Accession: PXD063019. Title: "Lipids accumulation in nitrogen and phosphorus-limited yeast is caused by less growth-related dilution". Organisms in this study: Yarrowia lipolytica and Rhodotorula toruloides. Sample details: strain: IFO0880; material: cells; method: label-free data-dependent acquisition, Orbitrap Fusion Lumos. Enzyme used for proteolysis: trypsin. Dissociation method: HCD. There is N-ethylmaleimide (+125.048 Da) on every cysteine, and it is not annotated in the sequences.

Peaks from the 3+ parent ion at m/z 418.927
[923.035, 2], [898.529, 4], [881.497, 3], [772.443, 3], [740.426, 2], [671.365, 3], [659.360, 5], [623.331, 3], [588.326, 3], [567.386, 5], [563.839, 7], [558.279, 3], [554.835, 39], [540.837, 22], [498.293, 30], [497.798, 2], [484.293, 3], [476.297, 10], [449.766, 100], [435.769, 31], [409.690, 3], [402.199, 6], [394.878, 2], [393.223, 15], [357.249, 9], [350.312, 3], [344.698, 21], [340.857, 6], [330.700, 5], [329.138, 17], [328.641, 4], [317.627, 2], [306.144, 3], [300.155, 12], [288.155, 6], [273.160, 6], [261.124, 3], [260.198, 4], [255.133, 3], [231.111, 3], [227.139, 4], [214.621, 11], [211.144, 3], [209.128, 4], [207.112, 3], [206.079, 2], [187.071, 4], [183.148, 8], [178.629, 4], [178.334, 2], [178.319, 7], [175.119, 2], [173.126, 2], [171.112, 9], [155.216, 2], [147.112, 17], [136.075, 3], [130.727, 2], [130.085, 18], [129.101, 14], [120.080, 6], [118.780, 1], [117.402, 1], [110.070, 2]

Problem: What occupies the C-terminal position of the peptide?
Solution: Residue: lysine (K).

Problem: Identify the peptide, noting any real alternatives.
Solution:
  RRDFLPLPLK (confidence 99%)

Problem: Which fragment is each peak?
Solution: y1 147.11 | y2 260.20 | y3 357.25 | y5 567.39 | b3++ 214.62 | b4++ 288.16 | b5++ 344.70 | b6++ 393.22 | b7 898.53 | b7++ 449.77 | b8++ 498.29 | b9++ 554.84 | y1-H2O 129.10 | y1-NH3 130.09 | b4-NH3 558.28 | b5-NH3 671.37 | b7-NH3 881.50 | internal-LP-CO 183.15 | internal-LP 211.14 | imm F 120.08

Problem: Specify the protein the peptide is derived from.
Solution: Isocitrate dehydrogenase [NAD] subunit 1, mitochondrial (Rt10032_c07g3058, A0A511KF91, Rhodotorula toruloides), residues 1176 to 1185 (other genes whose proteins hold it: 2).